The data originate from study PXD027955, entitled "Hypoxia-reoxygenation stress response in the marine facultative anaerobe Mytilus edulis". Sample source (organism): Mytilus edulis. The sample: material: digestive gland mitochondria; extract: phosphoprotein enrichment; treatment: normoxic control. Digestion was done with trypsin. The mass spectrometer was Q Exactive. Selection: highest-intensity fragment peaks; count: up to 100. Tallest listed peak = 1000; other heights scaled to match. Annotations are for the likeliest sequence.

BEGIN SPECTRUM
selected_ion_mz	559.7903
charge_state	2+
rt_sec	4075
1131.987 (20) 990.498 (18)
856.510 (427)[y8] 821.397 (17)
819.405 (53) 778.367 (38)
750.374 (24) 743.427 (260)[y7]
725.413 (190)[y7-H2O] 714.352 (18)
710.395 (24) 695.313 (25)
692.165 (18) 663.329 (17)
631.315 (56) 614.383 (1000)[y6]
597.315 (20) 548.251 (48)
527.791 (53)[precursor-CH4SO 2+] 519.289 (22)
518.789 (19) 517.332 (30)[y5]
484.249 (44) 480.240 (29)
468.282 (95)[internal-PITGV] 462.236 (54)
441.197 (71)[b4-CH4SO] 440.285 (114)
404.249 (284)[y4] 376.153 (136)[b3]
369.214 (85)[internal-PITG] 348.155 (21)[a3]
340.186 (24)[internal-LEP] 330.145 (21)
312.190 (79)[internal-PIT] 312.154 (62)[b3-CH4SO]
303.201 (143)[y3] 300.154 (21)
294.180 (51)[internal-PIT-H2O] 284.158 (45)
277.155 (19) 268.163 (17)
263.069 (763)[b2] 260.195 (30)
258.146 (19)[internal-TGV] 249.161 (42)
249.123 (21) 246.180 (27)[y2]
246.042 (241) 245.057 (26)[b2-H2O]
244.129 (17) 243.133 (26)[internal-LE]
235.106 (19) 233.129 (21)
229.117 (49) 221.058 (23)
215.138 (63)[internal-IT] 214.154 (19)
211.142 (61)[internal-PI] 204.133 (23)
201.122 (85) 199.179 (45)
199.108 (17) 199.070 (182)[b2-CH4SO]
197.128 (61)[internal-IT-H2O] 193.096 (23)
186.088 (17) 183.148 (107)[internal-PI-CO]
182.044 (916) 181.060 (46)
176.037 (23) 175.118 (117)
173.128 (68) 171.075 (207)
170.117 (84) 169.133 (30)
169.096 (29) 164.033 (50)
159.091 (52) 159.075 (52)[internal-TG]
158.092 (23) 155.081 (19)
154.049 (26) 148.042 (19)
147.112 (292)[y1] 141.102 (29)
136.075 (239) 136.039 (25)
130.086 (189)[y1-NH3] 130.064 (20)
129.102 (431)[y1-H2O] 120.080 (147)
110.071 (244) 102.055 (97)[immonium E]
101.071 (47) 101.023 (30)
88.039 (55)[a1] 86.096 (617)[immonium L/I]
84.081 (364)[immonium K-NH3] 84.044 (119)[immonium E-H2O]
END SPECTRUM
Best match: DM[Oxidation]LEPITGVK - 0.99
Chemical formula: C48H83N11O17S | Theoretical neutral mass: 1117.5689 Da | Mass error: -2.6 ppm | Matched intensity: 62% | Bonds covered: 8 of 9 | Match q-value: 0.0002 | From protein: Pyruvate kinase (MEDL_53070, A0A8S3U4G4) | Organism: Mytilus edulis